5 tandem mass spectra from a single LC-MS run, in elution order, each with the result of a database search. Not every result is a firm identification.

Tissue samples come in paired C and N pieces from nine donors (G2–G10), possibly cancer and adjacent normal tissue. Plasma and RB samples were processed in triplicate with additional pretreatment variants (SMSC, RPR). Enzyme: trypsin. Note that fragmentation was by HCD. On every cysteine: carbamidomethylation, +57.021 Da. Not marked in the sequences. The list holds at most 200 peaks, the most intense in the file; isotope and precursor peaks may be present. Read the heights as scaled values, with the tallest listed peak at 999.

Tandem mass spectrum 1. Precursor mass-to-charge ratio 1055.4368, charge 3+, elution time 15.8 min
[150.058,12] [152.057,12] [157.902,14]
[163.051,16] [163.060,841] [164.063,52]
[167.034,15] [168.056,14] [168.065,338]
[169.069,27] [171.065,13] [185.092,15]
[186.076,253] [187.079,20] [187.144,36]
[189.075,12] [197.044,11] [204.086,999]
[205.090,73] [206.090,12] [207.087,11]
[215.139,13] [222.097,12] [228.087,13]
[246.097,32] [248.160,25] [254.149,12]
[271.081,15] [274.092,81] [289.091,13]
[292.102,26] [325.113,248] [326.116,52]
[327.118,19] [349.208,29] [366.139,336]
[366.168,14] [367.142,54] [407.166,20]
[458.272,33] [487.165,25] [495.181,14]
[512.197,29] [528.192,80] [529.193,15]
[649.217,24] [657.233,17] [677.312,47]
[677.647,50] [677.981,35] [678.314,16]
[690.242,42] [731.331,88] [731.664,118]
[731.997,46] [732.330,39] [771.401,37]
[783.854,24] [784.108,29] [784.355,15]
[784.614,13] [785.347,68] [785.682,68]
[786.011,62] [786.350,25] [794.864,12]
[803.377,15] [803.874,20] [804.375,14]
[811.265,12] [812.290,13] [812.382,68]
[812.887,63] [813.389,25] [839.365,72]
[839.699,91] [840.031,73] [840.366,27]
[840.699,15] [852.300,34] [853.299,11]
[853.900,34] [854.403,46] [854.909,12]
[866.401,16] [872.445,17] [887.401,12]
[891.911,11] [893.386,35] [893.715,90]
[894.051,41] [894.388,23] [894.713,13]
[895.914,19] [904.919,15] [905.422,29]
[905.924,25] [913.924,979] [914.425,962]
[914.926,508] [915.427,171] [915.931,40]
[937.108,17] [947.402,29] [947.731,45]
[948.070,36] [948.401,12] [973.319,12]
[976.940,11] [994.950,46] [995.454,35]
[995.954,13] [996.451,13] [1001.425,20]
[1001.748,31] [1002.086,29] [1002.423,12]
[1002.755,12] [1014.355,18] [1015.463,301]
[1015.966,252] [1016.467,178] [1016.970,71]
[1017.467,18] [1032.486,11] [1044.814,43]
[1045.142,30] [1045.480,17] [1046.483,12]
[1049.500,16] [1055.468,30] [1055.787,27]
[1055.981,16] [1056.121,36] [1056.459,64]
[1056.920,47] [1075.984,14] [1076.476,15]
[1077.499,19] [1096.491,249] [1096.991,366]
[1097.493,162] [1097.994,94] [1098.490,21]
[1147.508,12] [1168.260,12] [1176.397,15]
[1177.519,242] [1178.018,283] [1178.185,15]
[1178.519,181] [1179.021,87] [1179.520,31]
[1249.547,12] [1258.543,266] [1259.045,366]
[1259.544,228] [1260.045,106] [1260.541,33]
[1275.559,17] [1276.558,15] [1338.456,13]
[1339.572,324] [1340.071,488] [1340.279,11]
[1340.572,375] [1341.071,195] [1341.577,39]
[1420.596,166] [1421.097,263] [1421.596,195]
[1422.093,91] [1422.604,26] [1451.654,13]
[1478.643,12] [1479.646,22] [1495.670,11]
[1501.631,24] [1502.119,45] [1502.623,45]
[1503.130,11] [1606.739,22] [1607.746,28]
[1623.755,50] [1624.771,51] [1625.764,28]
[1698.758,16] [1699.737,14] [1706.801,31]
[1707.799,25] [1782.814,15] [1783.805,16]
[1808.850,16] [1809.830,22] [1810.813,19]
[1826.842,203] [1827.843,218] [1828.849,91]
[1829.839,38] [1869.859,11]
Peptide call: TLSRPSETCNETTK plus an N-glycan near 1541 Da; its composition is open (0.90)
Marked peaks:
HexNAc oxonium: 204.086
Y1++: 913.924
Y1++ iso1: 914.425
Y1++ iso2: 914.926
Y3++ iso1: 1096.991
HexNAc-2H2O oxonium: 168.065
HexHexNAc oxonium: 366.139
Y4++ iso1: 1178.018
b11-NH3+: 1258.543
HexNAc-H2O oxonium: 186.076
Y3++: 1096.491
Y4++: 1177.519
b11-NH3+ iso1: 1259.544
Y1+ iso1: 1827.843
Y1+: 1826.842
Y4++ iso2: 1178.519
Y1++ iso3: 915.427
Y3++ iso2: 1097.493
Y3+++ iso1: 731.664
Y3++ iso3: 1097.994
Y5+++ iso1: 839.699
Y1+ iso2: 1828.849
Y3+++: 731.331
Y4++ iso3: 1179.021
Hex2HexNAc oxonium: 528.192
HexNAc oxonium iso1: 205.090
Y5+++ iso2: 840.031
Y5+++: 839.365
Y4+++ iso1: 785.682
Y0++: 812.382
Y4+++: 785.347
Y0++ iso1: 812.887
Y4+++ iso2: 786.011
HexHexNAc oxonium iso1: 367.142
Y0+ iso1: 1624.771
Y2+++ iso1: 677.647
Y0+: 1623.755
Y2+++: 677.312
Y3+++ iso2: 731.997
Y3+++ iso3: 732.330
Y1+ iso3: 1829.839
b7+: 771.401
a2+: 187.144
Y2+++ iso2: 677.981
b4+: 458.272
b11-NH3+ iso2: 1260.541
y3+: 349.208
Y0+ iso2: 1625.764
HexNAc-2H2O oxonium iso1: 169.069
Y5+++ iso3: 840.366
y2+: 248.160
Y0++ iso2: 813.389
Y4+++ iso3: 786.350
HexNAc-H2O oxonium iso1: 187.079
b8+: 872.445
b11+: 1275.559
Y2+++ iso3: 678.314
b11+ iso1: 1276.558
int PS: 185.092
Hex2HexNAc oxonium iso1: 529.193
b2+: 215.139

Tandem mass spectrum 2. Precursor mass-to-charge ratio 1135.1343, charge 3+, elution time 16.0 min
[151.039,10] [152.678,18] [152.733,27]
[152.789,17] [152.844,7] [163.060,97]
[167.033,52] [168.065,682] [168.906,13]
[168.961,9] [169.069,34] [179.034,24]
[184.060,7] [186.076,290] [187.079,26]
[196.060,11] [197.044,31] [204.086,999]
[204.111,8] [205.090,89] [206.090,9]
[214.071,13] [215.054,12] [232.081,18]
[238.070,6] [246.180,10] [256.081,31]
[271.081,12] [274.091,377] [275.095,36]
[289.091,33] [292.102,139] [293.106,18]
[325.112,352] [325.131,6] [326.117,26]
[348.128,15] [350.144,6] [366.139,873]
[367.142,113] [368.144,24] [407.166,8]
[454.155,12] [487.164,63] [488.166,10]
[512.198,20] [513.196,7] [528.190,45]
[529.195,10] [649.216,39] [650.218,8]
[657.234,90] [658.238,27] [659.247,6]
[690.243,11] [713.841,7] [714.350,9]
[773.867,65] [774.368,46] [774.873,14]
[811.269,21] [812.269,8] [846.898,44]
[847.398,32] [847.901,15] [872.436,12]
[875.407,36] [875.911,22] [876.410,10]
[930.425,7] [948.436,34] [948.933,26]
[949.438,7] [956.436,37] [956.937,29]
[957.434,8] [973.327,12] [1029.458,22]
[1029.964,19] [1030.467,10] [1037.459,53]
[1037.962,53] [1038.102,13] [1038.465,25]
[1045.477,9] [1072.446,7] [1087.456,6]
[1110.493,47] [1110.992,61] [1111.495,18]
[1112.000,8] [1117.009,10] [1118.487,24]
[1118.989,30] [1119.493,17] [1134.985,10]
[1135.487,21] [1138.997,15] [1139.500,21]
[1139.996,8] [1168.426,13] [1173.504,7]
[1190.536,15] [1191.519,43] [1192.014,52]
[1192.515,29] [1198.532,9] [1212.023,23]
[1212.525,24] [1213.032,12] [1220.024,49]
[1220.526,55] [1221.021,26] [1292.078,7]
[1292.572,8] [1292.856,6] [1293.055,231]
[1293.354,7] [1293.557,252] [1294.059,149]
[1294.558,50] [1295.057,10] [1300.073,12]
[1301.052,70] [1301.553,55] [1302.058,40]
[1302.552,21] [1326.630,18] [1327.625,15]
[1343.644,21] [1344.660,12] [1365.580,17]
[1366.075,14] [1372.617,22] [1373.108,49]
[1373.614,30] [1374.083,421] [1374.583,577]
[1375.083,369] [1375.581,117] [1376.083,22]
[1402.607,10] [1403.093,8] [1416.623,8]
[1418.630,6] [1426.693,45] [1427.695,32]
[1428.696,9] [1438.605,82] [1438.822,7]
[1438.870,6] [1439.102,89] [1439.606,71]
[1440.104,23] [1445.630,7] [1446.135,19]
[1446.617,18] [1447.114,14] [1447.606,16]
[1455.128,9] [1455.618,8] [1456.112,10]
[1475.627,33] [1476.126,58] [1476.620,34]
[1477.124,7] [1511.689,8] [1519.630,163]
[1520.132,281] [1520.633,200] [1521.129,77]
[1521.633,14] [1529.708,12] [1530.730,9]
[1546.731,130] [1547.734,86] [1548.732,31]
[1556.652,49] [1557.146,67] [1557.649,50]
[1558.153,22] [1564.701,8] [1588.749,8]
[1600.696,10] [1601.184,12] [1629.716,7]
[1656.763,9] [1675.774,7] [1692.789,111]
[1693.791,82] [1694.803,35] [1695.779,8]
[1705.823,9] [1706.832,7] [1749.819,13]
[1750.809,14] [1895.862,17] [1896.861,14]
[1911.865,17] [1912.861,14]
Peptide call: unknown

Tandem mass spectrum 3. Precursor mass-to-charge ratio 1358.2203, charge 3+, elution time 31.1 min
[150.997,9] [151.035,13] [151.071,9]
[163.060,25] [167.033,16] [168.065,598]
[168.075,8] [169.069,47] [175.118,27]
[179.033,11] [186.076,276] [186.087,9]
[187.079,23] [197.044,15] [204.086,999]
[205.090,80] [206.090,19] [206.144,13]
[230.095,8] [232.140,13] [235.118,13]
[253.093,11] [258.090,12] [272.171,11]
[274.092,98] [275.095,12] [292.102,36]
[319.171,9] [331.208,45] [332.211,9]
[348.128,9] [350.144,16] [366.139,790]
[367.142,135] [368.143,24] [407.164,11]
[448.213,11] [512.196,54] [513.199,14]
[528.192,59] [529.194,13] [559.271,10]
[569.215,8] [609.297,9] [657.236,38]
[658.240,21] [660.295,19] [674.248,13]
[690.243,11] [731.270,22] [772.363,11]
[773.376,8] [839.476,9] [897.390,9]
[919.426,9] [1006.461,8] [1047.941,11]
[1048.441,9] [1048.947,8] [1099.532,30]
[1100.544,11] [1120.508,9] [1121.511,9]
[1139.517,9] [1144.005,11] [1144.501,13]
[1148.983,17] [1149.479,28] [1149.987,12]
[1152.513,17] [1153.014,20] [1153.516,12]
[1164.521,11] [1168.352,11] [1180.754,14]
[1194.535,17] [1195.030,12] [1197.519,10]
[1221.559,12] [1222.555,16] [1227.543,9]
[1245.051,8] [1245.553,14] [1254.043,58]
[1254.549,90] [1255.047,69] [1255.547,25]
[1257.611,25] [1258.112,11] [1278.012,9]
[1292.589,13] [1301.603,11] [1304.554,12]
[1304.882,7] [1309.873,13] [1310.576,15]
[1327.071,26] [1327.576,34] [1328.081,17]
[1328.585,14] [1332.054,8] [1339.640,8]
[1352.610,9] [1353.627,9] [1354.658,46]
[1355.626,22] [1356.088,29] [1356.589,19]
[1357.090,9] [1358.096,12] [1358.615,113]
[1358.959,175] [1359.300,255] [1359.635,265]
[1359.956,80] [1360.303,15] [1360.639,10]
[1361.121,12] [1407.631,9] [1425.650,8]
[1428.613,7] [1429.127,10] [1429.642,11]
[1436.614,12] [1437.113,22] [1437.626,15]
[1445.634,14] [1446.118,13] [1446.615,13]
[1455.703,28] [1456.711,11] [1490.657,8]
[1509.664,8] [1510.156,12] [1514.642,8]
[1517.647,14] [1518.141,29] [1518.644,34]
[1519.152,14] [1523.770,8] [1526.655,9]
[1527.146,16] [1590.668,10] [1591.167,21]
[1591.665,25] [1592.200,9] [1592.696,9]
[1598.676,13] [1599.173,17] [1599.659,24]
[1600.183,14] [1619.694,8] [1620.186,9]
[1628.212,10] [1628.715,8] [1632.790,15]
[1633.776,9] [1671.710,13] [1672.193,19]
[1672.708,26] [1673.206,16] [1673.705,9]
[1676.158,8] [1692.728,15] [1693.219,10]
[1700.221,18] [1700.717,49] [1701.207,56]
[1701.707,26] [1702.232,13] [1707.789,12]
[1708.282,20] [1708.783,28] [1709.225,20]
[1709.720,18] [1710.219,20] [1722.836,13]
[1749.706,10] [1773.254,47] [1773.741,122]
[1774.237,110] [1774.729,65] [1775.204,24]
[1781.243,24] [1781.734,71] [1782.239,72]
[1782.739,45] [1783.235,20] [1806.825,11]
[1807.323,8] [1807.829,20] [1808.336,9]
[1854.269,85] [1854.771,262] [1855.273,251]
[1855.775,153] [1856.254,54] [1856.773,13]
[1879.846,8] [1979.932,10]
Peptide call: LPHDCFQNATNSFYYDVGR plus an N-glycan near 1769 Da; its composition is open (0.90)
Marked peaks:
HexNAc oxonium: 204.086
HexHexNAc oxonium: 366.139
HexNAc-2H2O oxonium: 168.065
HexNAc-H2O oxonium: 186.076
HexHexNAc oxonium iso1: 367.142
Y1++ iso1: 1254.549
HexNAc oxonium iso1: 205.090
Y1++ iso2: 1255.047
Hex2HexNAc oxonium: 528.192
Y1++: 1254.043
HexHexNAcFuc oxonium: 512.196
HexNAc-2H2O oxonium iso1: 169.069
y3+: 331.208
Y1+Fuc++ iso1: 1327.576
y1+: 175.118
Y1+Fuc++: 1327.071
Y1++ iso3: 1255.547
HexHexNAc oxonium iso2: 368.143
HexNAc-H2O oxonium iso1: 187.079
Y3++ iso1: 1437.113
Y0++ iso1: 1153.014
Y1+Fuc++ iso2: 1328.081
Y0++: 1152.513
Y5++ iso1: 1599.173
y10+ iso1: 1222.555
int PHD: 350.144
Y3++ iso2: 1437.626
Y1+Fuc++ iso3: 1328.585
y13-NH3+: 1517.647
HexHexNAcFuc oxonium iso1: 513.199
Hex2HexNAc oxonium iso1: 529.194
y2+: 232.140
int PH: 235.118
y11+: 1292.589
Y5++: 1598.676
Y3++: 1436.614
Y0++ iso2: 1153.516
y10+: 1221.559
y6+: 772.363
int HD: 253.093
y3+ iso1: 332.211
int NA: 186.087

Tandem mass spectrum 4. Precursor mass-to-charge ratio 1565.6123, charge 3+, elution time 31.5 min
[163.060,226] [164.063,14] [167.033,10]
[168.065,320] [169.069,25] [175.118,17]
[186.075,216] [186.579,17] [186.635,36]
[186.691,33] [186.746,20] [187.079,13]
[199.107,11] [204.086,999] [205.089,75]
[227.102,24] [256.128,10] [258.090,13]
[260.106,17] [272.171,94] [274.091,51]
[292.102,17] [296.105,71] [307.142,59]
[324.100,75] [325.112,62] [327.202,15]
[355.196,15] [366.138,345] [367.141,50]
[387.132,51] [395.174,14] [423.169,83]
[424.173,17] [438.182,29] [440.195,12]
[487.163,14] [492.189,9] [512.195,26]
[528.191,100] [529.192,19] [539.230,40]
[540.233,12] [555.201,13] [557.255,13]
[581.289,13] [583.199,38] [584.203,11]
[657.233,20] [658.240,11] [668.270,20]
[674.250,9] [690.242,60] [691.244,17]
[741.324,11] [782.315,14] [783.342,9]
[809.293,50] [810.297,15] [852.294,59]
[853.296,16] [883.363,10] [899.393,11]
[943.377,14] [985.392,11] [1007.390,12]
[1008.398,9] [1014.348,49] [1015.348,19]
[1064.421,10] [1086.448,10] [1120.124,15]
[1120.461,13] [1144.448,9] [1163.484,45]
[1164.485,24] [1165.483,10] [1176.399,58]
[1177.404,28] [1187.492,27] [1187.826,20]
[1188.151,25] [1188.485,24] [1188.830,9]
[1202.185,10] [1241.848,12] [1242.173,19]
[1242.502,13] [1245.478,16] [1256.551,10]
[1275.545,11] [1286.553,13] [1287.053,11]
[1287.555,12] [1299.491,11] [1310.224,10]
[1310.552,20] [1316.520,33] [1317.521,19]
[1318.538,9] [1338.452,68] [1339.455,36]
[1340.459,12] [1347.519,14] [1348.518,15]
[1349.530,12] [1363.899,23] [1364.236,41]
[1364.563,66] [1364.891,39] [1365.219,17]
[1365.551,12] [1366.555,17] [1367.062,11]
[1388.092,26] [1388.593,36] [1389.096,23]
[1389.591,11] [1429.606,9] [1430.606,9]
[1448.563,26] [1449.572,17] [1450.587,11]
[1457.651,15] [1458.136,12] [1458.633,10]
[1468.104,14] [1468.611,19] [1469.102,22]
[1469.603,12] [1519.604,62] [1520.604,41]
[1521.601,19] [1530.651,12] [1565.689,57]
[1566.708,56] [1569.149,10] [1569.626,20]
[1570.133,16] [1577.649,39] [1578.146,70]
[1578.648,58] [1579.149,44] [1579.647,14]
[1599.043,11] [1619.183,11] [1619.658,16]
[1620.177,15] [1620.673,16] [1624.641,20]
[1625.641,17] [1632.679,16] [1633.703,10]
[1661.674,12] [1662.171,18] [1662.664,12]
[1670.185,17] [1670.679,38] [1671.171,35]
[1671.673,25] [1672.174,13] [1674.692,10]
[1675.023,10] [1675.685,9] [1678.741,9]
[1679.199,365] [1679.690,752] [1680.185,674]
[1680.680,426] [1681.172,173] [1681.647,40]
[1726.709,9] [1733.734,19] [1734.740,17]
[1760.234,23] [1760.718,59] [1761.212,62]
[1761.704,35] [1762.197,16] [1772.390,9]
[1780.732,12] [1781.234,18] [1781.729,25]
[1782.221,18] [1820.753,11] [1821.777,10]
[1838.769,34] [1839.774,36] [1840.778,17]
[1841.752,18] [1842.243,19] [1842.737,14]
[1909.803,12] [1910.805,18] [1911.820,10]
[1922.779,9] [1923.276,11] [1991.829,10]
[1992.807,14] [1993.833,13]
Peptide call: CYVCPEPTGVSDCVTIATCTTNETMCK, glycosylated (about 1541 Da of glycan, composition uncertain) (0.90)
Marked peaks:
HexNAc oxonium: 204.086
Y1++ iso1: 1679.690
Y1++ iso2: 1680.185
Y1++ iso3: 1680.680
Y1++: 1679.199
HexHexNAc oxonium: 366.138
HexNAc-2H2O oxonium: 168.065
HexNAc-H2O oxonium: 186.075
Hex2HexNAc oxonium: 528.191
b3+: 423.169
HexNAc oxonium iso1: 205.089
b2+: 324.100
a2+: 296.105
Y0++ iso1: 1578.146
y2+: 307.142
Y0++ iso2: 1578.648
int CPE: 387.132
b6+: 809.293
HexHexNAc oxonium iso1: 367.141
b10+: 1163.484
Y0++ iso3: 1579.149
y4+: 539.230
Y0++: 1577.649
b4+: 583.199
b16+ iso1: 1839.774
b16+: 1838.769
y11+: 1316.520
y3+: 438.182
Y2+++: 1187.492
Y2++ iso2: 1781.729
Y2+++ iso2: 1188.151
HexNAc-2H2O oxonium iso1: 169.069
b10+ iso1: 1164.485
Y2+++ iso3: 1188.485
int PE: 227.102
Y2+++ iso1: 1187.826
y5+: 668.270
b14+: 1624.641
y11+ iso1: 1317.521
Hex2HexNAc oxonium iso1: 529.192
b17+ iso1: 1910.805
Y2++ iso3: 1782.221
Y2++ iso1: 1781.234
b16+ iso2: 1840.778
b14+ iso1: 1625.641
y24++: 1366.555
b3+ iso1: 424.173
int VC: 260.106
y10+: 1245.478
b12-H2O+ iso1: 1348.518
int PTGV: 355.196
b6+ iso1: 810.297
b12-H2O+: 1347.519
y6+: 782.315
a3+: 395.174
int PTGVSD: 557.255
int PEPTGV: 581.289
int CP: 258.090
y23++: 1286.553
a4+: 555.201
y23++ iso2: 1287.555
y13+: 1530.651
b12-H2O+ iso2: 1349.530
y4+ iso1: 540.233
b17+: 1909.803
Y2++: 1780.732
b8+: 1007.390
int PT: 199.107
y24++ iso1: 1367.062
y23++ iso1: 1287.053
b4+ iso1: 584.203
b16-H2O+: 1820.753
y11-NH3+: 1299.491
b10+ iso2: 1165.483
int PTG: 256.128
b9+: 1064.421
b17+ iso2: 1911.820
b8+ iso1: 1008.398

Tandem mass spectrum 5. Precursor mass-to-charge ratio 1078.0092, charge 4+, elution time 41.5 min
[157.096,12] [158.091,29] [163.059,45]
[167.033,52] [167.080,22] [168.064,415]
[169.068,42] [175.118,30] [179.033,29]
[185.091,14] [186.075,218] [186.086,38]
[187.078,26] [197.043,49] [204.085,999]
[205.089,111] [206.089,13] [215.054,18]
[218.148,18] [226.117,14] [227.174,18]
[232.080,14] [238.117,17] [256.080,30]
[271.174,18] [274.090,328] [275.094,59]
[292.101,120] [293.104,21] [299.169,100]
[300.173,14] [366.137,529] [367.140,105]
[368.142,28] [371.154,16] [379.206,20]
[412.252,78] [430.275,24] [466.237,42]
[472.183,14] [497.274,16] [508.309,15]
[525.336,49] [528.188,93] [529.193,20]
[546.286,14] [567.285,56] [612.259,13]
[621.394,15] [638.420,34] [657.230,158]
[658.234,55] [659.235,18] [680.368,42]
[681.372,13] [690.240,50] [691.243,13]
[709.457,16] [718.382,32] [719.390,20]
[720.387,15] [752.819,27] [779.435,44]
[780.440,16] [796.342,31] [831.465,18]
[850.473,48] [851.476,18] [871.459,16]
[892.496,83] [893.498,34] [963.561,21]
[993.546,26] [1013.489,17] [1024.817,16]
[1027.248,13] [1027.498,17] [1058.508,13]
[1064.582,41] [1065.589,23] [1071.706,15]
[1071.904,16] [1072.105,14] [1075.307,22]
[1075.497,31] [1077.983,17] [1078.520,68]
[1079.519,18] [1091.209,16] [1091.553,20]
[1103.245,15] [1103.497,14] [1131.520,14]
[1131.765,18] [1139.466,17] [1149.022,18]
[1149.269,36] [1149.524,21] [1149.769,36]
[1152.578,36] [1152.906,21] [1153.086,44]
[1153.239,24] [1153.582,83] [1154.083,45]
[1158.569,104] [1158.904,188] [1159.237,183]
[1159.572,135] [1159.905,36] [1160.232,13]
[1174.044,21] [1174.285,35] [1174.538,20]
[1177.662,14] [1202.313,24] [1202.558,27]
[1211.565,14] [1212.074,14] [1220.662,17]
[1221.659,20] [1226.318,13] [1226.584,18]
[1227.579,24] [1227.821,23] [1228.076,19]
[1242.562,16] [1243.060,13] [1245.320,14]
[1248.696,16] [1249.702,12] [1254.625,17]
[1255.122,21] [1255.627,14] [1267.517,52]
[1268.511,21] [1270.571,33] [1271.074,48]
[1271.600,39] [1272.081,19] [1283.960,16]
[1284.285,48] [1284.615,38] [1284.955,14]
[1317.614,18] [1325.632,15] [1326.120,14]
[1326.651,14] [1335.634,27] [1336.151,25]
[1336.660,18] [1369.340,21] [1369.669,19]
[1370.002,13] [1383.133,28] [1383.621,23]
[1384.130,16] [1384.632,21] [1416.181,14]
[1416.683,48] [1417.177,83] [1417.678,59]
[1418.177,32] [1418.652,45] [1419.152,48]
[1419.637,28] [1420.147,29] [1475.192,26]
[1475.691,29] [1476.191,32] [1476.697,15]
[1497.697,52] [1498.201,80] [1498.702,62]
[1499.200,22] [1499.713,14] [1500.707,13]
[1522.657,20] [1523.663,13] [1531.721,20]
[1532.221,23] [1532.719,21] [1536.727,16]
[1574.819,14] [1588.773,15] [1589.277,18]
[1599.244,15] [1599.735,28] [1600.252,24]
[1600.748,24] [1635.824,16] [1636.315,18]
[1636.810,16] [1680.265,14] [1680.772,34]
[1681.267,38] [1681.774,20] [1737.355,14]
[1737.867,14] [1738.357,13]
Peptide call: NALLLLADDGGFESGAYNNSAIATPHLDALAR carrying about 1038 Da of N-glycan of unsettled composition (0.90)
Marked peaks:
HexNAc oxonium: 204.085
HexHexNAc oxonium: 366.137
HexNAc-2H2O oxonium: 168.064
HexNAc-H2O oxonium: 186.075
Y1+++ iso1: 1158.904
Y1+++ iso2: 1159.237
Y1+++ iso3: 1159.572
HexNAc oxonium iso1: 205.089
HexHexNAc oxonium iso1: 367.140
Y1+++: 1158.569
b3+: 299.169
Hex2HexNAc oxonium: 528.188
y8+: 892.496
b4+: 412.252
b14+ iso1: 1417.678
b5+: 525.336
b14+: 1416.683
HexNAc-2H2O oxonium iso1: 169.068
y10+: 1064.582
b2+: 186.086
b6+: 638.420
y8+ iso1: 893.498
y1+: 175.118
a2+: 158.091
HexHexNAc oxonium iso2: 368.142
y9+: 993.546
HexNAc-H2O oxonium iso1: 187.078
y4+: 430.275
y10+ iso1: 1065.589
Hex2HexNAc oxonium iso1: 529.193
int LL: 227.174
Y0++ iso1: 1636.315
a3+: 271.174
y20-NH3++: 1027.498
Y0++: 1635.824
y9++: 497.274
Y0++ iso2: 1636.810
y12+: 1248.696
b7+: 709.457
b6-NH3+: 621.394
b5-NH3+: 508.309
b3+ iso1: 300.173
y12+ iso1: 1249.702